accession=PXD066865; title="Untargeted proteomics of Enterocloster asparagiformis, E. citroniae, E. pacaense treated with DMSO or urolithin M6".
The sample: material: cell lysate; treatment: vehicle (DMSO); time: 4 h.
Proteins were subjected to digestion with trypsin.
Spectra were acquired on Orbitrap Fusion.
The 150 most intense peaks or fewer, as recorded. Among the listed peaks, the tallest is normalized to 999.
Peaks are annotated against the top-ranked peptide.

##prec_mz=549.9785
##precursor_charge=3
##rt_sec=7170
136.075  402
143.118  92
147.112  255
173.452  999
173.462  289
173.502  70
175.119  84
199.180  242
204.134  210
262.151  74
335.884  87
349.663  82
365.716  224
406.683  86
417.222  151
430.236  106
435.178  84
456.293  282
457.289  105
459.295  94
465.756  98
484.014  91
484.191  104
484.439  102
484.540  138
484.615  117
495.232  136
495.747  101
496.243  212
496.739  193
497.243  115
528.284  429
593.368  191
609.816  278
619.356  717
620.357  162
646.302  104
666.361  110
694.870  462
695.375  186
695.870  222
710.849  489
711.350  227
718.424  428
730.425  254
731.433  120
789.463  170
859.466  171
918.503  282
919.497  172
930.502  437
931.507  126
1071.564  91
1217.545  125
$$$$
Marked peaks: 136.075 -> Y immonium; 147.112 -> y1+; 365.716 -> y6++; 430.236 -> y7++; 456.293 -> b4+; 465.756 -> y8++; 528.284 -> b9++; 593.368 -> y5+; 609.816 -> b10++; 619.356 -> b5+; 620.357 -> b5+ iso1; 666.361 -> b11++; 694.870 -> b12++; 695.375 -> b12++ iso1; 718.424 -> b6+; 730.425 -> y6+; 731.433 -> y6+ iso1; 789.463 -> b7+; 859.466 -> y7+; 918.503 -> b8+; 930.502 -> y8+; 931.507 -> y8+ iso1
Possible peptides: {"RSLVYVAEHYLGLK": "99%"}
Molecular formula: C77H122N20O20
Calculated monoisotopic mass: 1646.9144 Da
Error: -0.5 ppm
Intensity explained: 52%
Residues the ladder does not order: R1-V4